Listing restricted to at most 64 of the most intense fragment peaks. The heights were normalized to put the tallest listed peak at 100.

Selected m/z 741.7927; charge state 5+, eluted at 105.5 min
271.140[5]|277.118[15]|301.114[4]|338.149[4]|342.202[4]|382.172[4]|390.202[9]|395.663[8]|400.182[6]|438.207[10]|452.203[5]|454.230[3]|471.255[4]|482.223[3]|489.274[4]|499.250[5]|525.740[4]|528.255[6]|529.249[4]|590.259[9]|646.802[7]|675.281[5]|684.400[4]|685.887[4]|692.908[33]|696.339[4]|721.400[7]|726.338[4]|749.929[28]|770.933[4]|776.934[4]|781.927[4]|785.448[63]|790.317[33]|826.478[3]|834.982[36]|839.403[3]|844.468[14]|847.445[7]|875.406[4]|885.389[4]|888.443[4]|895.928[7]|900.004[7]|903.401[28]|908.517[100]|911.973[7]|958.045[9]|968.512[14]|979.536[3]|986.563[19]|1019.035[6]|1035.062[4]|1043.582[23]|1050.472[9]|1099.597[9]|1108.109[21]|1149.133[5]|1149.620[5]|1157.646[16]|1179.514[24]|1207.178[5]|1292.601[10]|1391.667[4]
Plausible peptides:
#1 GHSVFM[Oxidation]DIFELVVENGVFVANPLQERTILMRK (confidence 0.99)
Modified residues: oxidation on M6; Elemental formula: C167H266N44O47S2; Theoretical neutral mass: 3703.9218 Da; Precursor error: +1.4 ppm; Explained intensity: 84%; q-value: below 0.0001; Protein's organism: Mus musculus; Order not shown by the fragments: G1-F5, P22-K32
Fragment annotation: 271.140 is internal NGV | 277.118 is internal FE | 301.114 is internal ENG | 338.149 is b6^2 | 342.202 is internal ELV | 390.202 is internal IFE | 395.663 is b7^2 | 400.182 is internal VENG | 452.203 is b8^2 | 489.274 is internal FELV | 525.740 is b9^2 | 528.255 is b5 | 590.259 is b10^2 | 646.802 is b11^2 | 684.400 is y11-NH3^2 | 692.908 is y11^2 | 696.339 is b12^2 | 749.929 is y12^2 | 776.934 is y13-NH3^2 | 785.448 is y13^2 | 790.317 is b7 | 826.478 is y14-NH3^2 | 834.982 is y14^2 | 839.403 is b8-CH4SO | 875.406 is a8 | 885.389 is b8-H2O | 895.928 is b16^2 | 900.004 is y15-NH3^2 | 903.401 is b8 | 908.517 is y15^2 | 958.045 is y16^2 | 986.563 is y17^2 | 1035.062 is y18-NH3^2 | 1043.582 is y18^2 | 1050.472 is b9 | 1099.597 is y19-NH3^2 | 1108.109 is y19^2 | 1149.133 is y20-NH3^2 | 1157.646 is y20^2 | 1179.514 is b10 | 1207.178 is y21^2 | 1292.601 is b11 | 1391.667 is b12

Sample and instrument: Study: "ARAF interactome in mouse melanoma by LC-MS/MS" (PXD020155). The specimen is from Mus musculus. Sample details: strain: NRAS-mutated mouse melanoma cells; material: cultured melanoma cells; medium: HAM F-12 with 10% fetal bovine serum; extract: anti-ARAF immunoprecipitation, on-bead tryptic digest. Proteolytic enzyme: trypsin. MS2 spectra: HCD, acquired on Q Exactive HF-X.